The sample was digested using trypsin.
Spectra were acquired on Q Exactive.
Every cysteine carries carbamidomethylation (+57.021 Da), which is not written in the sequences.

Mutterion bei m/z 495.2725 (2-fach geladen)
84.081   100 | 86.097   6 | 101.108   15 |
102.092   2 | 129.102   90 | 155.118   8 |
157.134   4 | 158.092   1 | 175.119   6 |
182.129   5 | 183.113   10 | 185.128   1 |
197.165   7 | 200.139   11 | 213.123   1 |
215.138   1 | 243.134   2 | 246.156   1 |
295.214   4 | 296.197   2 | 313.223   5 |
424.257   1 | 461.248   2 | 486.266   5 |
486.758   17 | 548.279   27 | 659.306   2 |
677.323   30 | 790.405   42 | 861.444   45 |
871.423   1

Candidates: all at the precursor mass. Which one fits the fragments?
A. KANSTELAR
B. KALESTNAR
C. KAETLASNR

KALESTNAR, choice B. A count of matched b and y ions gives 5 for A, 9 for B and 4 for C.

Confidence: 99%
Labelled peaks: 175.119 y1, 246.156 y2, 461.248 y4, 548.279 y5, 677.323 y6, 790.405 y7, 861.444 y8, 200.139 b2, 313.223 b3, 158.092 y1-NH3, 659.306 y6-H2O, 182.129 b2-H2O, 183.113 b2-NH3, 295.214 b3-H2O, 296.197 b3-NH3, 424.257 b4-H2O, 213.123 b4-NH3²⁺, 101.108 a1, 486.266 precursor-H2O²⁺, 486.758 precursor-NH3²⁺, 157.134 internal AL-CO, 185.128 internal AL, 215.138 internal LE-CO, 243.134 internal LE, 84.081 immonium K-NH3, 86.097 immonium L/I